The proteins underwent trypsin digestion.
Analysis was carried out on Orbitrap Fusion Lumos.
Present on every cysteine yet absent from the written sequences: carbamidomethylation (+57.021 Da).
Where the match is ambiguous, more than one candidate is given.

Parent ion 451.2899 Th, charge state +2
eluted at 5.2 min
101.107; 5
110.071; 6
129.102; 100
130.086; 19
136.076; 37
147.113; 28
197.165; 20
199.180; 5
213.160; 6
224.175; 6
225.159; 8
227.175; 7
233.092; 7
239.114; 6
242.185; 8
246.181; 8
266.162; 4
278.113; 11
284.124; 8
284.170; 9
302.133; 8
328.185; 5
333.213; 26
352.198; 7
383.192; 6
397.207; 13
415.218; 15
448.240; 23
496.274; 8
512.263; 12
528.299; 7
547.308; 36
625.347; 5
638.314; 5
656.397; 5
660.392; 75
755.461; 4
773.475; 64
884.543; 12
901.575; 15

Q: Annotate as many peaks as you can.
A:
ion	m/z
a1	101.107
y1-H2O	129.102
y1-NH3	130.086
y1	147.113
internal-LI-CO	199.180
internal-IV	213.160
b2-H2O	224.175
b2-NH3	225.159
internal-LI	227.175
b2	242.185
y2	246.181
internal-VDS-H2O	284.124
internal-VDS	302.133
internal-IVD	328.185
y3	333.213
internal-IVDS	415.218
y4	448.240
y5	547.308
b6	656.397
y6	660.392
b7	755.461
y7	773.475
p	901.575

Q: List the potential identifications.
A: KLIVDSVK [99%]

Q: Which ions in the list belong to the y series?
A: y1, y2, y3, y4, y5, y6 and y7.